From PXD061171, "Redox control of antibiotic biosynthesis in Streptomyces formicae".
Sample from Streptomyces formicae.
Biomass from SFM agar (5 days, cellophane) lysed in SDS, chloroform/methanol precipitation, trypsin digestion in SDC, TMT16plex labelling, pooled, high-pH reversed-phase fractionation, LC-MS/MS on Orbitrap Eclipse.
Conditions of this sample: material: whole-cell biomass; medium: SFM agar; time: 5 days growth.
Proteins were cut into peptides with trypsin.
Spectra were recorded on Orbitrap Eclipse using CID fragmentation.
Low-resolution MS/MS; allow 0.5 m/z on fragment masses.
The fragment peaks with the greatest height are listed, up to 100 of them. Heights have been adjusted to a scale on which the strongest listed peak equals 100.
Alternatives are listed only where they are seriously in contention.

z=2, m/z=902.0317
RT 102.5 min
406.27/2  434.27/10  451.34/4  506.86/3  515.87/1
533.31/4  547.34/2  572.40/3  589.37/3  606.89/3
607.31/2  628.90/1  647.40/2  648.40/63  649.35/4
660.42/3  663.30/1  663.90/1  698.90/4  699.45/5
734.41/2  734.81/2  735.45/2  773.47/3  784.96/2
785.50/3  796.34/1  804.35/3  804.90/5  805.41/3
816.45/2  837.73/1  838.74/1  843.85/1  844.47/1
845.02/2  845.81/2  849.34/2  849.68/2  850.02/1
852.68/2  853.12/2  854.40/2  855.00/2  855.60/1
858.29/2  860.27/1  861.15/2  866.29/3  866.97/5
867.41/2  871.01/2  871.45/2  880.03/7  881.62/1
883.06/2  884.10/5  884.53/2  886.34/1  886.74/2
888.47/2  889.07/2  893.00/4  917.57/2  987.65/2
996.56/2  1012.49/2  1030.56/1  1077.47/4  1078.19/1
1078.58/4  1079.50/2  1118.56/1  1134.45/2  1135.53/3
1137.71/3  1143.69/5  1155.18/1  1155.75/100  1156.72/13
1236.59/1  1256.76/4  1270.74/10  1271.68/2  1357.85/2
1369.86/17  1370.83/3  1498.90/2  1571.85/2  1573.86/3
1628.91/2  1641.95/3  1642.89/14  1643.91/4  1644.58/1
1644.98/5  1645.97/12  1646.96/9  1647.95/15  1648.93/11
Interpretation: [+304.2071]-EVDPATLLLTGLTR
Estimated probability: 99%
Modified residues: a TMTpro tag on the N-terminus
Elemental formula: C74[13C]7H140N18[15N]2O25
Calculated mass: 1802.0474 Da
Matched intensity: 53%
Cleavages seen: 9 of 13
Observed mass: 1802.049 Da
Residues whose order the peaks leave open: P4-A5, G11-R14
Matched peaks:
* 434.27 = b1+
* 533.31 = b2+
* 547.34 = y5+
* 648.40 = b3+
* 649.35 = b3+ iso1
* 660.42 = y6+
* 773.47 = y7+
* 816.45 = b5+
* 886.74 = y8+
* 893.00 = precursor-H2O++
* 917.57 = b6+
* 987.65 = y9+
* 1137.71 = y11-H2O+
* 1143.69 = b8+
* 1155.75 = y11+
* 1156.72 = y11+ iso1
* 1256.76 = b9+
* 1270.74 = y12+
* 1271.68 = y12+ iso1
* 1357.85 = b10+
* 1369.86 = y13+
* 1370.83 = y13+ iso1